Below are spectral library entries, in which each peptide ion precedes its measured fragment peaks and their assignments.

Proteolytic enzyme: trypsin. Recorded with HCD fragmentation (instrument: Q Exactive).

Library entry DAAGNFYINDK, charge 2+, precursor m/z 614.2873
BEGIN PEAKS
86.0971:100 "imm L/I"
97.4859:11
101.0715:56
102.0556:40
110.0717:16
120.0811:47 "imm F"
129.1026:62 "y1-H2O"
130.0502:11
130.0864:14 "y1-NH3"
136.0758:68 "imm Y"
141.0660:15
147.1131:29 "y1"
155.0815:11
159.0767:48 "a2"
165.0547:17
166.0864:19
173.1285:28
175.1193:25
178.0533:15
182.0814:42
183.1492:12
186.1238:14
187.0716:47 "b2"
187.1080:13
199.0715:19
201.1238:20
210.0257:19
211.1441:11
217.0820:15
247.1112:13
251.0681:27
253.1185:15
258.1089:11 "b3"
284.1245:11
318.1484:17
353.1579:32
357.2502:17
376.1828:20 "y3"
652.3303:12 "y5"
688.3348:13
END PEAKS
Est. probability: 0.99